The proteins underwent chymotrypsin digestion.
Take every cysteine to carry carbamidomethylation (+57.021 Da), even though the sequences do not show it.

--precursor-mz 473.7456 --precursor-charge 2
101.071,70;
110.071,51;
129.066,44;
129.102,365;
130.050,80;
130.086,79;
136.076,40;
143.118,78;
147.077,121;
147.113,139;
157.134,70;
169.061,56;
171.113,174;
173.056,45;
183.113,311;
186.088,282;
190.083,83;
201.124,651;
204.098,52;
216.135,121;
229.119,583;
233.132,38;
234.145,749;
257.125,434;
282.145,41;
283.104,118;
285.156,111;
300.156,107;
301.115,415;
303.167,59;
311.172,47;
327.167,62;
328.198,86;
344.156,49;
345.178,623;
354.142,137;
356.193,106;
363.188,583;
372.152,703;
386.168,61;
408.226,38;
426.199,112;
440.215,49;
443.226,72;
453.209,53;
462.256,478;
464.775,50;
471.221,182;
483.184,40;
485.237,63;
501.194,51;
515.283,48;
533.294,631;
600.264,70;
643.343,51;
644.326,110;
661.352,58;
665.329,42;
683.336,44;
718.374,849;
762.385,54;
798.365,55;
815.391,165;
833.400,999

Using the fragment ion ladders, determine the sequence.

Converting the precursor at m/z 473.7456 (2+) to neutral mass gives 945.477 Da.

y series from the C-terminal end, starting value H2O + H+ (19.018):
y1 147.113: +128.095 = K
y2 234.145: +87.032 = S
y3 363.188: +129.043 = E
y4 462.256: +99.068 = V
y5 533.294: +71.038 = A
y6 661.352: +128.058 = Q
y7 718.374: +57.022 = G
y8 833.400: +115.026 = D
Going from the last y ion to the whole peptide (MH+): 113.08 = L/I

b ladder from the N-terminus, baseline proton = 1.007:
b2 229.119: +228.112 = a gap that could be D + L/I, or E + V, or M + P
b 485.237: +256.118 = maybe Q + Q

This spectrum was matched to IDGQAVESK, which has a computed mass of 945.477 Da. The mass differences alone cannot distinguish L from I.

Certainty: 99%
Identified fragments: 101.071: immonium Q | 129.102: y1-H2O | 130.086: y1-NH3 | 143.118: int AV-CO | 147.113: y1 | 171.113: int AV | 173.056: int DG | 186.088: int GQ | 201.124: a2 | 216.135: y2-H2O | 229.119: b2 | 234.145: y2 | 257.125: int GQA | 282.145: int AVE-H2O | 300.156: int AVE | 301.115: int DGQ | 345.178: y3-H2O | 356.193: int GQAV | 363.188: y3 | 372.152: int DGQA | 462.256: y4 | 485.237: b5 | 515.283: y5-H2O | 533.294: y5 | 643.343: y6-H2O | 644.326: y6-NH3 | 661.352: y6 | 718.374: y7 | 815.391: y8-H2O | 833.400: y8